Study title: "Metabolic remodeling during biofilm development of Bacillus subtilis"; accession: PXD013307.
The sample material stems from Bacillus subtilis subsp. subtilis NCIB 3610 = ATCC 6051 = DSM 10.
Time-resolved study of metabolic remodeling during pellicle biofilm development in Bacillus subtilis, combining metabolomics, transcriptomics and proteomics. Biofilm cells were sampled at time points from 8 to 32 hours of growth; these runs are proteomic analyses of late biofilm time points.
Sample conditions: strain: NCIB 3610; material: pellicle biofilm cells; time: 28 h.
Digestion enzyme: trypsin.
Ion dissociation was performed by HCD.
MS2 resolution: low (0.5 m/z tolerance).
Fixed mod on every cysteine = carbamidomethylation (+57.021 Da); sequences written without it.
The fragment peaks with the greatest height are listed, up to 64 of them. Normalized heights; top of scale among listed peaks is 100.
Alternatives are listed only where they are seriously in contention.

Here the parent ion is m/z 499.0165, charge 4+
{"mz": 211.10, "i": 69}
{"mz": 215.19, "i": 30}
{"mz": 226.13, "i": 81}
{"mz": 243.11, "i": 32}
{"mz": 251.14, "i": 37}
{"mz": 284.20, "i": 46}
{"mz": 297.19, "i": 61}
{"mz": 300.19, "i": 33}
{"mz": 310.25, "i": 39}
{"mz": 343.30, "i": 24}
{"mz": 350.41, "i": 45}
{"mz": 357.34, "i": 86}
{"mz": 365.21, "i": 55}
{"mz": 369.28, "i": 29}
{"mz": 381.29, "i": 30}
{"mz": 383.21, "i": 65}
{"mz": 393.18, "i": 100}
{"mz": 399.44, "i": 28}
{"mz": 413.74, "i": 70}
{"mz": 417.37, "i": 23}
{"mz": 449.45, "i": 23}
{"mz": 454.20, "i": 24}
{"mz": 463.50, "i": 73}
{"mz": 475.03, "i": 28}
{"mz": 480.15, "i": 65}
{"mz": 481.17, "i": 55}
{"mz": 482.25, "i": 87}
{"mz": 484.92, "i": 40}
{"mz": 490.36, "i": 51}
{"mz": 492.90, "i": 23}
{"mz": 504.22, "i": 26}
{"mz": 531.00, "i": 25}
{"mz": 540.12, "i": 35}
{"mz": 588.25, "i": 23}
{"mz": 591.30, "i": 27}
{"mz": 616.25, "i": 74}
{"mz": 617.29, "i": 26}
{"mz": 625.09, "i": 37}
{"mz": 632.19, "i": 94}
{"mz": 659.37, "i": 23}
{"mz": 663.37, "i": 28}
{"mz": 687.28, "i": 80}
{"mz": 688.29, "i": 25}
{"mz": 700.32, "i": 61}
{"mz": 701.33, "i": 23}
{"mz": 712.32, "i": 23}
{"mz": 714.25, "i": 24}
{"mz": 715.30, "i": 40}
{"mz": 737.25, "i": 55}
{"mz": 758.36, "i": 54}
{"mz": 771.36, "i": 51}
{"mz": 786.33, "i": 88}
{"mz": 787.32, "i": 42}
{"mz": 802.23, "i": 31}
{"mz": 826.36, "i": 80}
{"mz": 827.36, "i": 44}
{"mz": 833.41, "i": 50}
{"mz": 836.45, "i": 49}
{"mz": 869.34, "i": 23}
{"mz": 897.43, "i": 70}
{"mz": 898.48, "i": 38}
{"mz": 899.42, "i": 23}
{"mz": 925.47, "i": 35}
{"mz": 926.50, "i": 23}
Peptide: KMEDAGLGIELVEQPVHK (very strong)
Formula: C87H145N23O28S
Mass error: +0.9 ppm
Matched intensity: 19%
Bond coverage: 10 of 17
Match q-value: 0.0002
Observed mass: 1992.037 Da
Peak annotations: 632.19 [b6], 480.15 [y4], 383.21 [y3], 737.25 [y6], 836.45 [y7], 284.20 [y2], 625.09 [y11²⁺], 540.12 [y9²⁺], 802.23 [b8], 369.28 [y6²⁺], 591.30 [y5-NH3], 504.22 [b4]